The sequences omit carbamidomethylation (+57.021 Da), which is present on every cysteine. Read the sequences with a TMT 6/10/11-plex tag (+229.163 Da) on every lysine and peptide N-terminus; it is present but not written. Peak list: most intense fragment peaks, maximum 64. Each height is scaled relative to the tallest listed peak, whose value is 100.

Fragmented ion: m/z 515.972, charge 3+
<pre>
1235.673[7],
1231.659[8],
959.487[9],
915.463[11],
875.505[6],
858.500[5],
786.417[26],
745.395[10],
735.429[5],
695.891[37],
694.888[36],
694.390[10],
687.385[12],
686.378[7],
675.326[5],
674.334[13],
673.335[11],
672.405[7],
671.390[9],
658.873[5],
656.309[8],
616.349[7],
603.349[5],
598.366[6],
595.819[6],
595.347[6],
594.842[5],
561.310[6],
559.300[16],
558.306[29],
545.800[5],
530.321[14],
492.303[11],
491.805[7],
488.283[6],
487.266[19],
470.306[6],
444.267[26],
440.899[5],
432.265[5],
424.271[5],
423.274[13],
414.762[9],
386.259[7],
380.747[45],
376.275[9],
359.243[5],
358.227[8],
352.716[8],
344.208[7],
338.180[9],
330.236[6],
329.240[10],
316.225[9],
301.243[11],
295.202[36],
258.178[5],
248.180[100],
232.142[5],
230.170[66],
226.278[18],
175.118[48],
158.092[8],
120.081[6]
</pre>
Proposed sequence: QEAIDEVKR
Posterior probability: 99%
Modified residues: only the fixed ones
Share of listed intensity explained: 36%
Bonds covered: 7 of 8
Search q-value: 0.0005
Source protein: Rab GTPase-binding effector protein 1 (RABEP1, Q15276)
Location: 100-108
Species: Homo sapiens
Peak annotations:
175.118	y1
316.225	y3++
380.747	y4++
875.505	y5
530.321	y7++
594.842	y8++
358.227	b1
487.266	b2
558.306	b3
671.390	b4
786.417	b5
915.463	b6
158.092	y1-NH3
258.178	y2-NH3++
330.236	a1
230.170	cleaved tag
595.347	y8++ isotope

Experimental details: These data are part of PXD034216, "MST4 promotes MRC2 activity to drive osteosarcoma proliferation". The sample was taken from Homo sapiens. Experimental condition: strain: SaOS-2; material: osteosarcoma cells; tmt mix: MST4 overexpression and empty vector control, three replicates each. Proteolysis: trypsin. Instrument: Orbitrap Fusion (fragmentation by HCD).